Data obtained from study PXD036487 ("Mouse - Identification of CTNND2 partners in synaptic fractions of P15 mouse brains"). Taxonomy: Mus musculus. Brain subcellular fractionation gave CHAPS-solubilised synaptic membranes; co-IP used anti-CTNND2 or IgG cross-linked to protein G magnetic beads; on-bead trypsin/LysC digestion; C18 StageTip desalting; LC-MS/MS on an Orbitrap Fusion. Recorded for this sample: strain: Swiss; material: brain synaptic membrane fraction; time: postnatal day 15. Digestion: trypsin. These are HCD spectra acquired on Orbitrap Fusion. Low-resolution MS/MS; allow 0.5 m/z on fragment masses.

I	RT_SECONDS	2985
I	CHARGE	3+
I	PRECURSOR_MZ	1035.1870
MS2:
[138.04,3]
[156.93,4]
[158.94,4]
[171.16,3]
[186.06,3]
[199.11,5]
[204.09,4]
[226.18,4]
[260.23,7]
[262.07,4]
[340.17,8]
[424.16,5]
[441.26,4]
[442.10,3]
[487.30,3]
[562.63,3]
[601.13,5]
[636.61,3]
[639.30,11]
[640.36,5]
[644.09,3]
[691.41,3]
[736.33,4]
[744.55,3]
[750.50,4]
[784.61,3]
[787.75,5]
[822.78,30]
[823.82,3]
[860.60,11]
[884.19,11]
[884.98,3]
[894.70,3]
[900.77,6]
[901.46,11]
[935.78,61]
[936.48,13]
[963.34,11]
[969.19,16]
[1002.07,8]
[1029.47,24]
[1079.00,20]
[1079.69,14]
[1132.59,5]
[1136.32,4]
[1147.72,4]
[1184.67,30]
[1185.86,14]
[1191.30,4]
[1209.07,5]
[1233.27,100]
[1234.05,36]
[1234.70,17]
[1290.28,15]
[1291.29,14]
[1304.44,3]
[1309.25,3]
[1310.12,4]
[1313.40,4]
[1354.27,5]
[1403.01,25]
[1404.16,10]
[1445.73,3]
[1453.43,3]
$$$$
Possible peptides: {"TPTPQNPPNPQSQQSTLYRPPSSLAPGSR": "90%"}
Chemical formula: C133H211N41O45; Calculated mass: 3102.5483 Da; Error: -2.9 ppm; Cleavages seen: 11 of 28; Protein's organism: Mus musculus
Assignments: a2 (171.16), b2 (199.11), y2 (262.07), y5 (487.30), b6 (639.30), b6+i (640.36), b7 (736.33), y23(3+) (822.78), y24(3+) (860.60), y26(3+) (935.78), y27-H2O(3+) (963.34), y27(3+) (969.19), precursor-H2O(3+) (1029.47), y20(2+) (1079.00), y21(2+) (1136.32), y22(2+) (1184.67), b22(2+) (1209.07), y23(2+) (1233.27), y24(2+) (1290.28), b24(2+) (1309.25), y25(2+) (1354.27), y26(2+) (1403.01), y27(2+) (1453.43)